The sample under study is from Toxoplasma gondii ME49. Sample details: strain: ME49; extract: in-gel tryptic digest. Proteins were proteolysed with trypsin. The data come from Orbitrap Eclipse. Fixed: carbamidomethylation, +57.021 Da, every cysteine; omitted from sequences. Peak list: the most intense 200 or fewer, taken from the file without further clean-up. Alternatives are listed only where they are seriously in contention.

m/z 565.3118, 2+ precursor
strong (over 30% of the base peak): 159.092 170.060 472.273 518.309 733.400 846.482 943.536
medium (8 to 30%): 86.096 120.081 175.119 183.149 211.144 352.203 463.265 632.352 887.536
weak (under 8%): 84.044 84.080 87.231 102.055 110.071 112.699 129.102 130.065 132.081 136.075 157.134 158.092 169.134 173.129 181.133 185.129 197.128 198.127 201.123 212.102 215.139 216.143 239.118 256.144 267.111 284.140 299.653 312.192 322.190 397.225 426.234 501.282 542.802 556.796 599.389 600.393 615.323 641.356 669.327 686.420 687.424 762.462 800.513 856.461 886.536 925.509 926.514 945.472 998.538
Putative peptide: WPLTNPVFR
Match confidence: confident, 99%
Theoretical neutral mass: 1128.6080 Da
Error: +0.9 ppm
Share of listed intensity explained: 71%
From protein: Uncharacterized protein (TGME49_212090, S8GEJ3)
Position in protein: 261-269
Protein's organism: Toxoplasma gondii
Measured neutral mass: 1128.609 Da
Assignments: 86.096 immonium L/I, 120.081 immonium F, 158.092 y1-NH3, 159.092 immonium W, 169.134 PV-CO internal, 175.119 y1, 183.149 PL-CO internal, 197.128 PV internal, 211.144 PL internal, 212.102 NP internal, 215.139 LT internal, 256.144 a2, 284.140 b2, 312.192 PLT internal, 322.190 y2, 397.225 b3, 426.234 PLTN internal, 463.265 y8-H2O++, 472.273 y8++, 501.282 y4-NH3, 518.309 y4, 556.796 precursor-NH3++, 615.323 y5-NH3, 632.352 y5, 733.400 y6, 846.482 y7, 926.514 y8-NH3, 943.536 y8